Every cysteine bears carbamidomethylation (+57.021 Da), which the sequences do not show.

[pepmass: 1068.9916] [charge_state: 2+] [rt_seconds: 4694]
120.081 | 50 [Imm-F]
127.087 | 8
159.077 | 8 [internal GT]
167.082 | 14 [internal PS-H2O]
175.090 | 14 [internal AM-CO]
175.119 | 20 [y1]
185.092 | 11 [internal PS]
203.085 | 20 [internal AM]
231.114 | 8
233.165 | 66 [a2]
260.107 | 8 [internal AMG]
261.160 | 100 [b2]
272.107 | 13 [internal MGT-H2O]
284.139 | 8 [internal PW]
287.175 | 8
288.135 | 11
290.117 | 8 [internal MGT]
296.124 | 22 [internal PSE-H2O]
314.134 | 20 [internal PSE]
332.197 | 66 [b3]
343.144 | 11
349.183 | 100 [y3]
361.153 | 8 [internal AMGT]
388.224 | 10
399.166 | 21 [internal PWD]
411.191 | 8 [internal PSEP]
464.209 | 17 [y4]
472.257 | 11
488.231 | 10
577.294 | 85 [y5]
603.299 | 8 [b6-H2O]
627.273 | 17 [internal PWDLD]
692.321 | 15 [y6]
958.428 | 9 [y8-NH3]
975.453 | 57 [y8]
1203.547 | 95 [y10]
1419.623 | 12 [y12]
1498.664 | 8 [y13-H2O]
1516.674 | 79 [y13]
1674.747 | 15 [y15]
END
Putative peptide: FLAMGTPSEPMPWDLDSSR (0.99)
Molecular formula: C94H141N23O30S2 | Monoisotopic mass: 2135.9656 Da | Mass error: +1.4 ppm | Share of listed intensity explained: 93% | Species: Treponema denticola | Observed mass: 2135.969 Da

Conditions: Organism: Treponema denticola ATCC 35405. Sample details: strain: ATCC 35405. The peptides come from proteins digested with trypsin. Acquisition details: instrument Q Exactive, fragmentation HCD.